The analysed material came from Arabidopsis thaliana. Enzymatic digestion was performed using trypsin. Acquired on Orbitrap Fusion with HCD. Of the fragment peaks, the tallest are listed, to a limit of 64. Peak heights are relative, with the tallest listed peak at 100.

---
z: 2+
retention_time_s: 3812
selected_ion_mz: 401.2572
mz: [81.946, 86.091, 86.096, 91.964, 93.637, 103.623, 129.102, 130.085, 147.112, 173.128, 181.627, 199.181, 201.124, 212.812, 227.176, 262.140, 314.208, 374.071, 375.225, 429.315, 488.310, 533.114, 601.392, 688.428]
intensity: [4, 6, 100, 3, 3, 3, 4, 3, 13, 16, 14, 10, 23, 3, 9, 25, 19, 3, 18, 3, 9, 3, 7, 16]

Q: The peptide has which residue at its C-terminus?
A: K = lysine.

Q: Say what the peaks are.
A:
y1 +K: 147.112
y2 +D: 262.140
y3 +I: 375.225
y4 +L: 488.310
y5 +L: 601.392
y6 +S: 688.428
b2 +IS: 201.124
b3 +L: 314.208
y1-18: 129.102
y1-17: 130.085
a2: 173.128
internal-LL-28: 199.181
internal-LL: 227.176
imm. L/I: 86.096

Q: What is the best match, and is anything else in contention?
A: {"ISLLIDK": "98%"}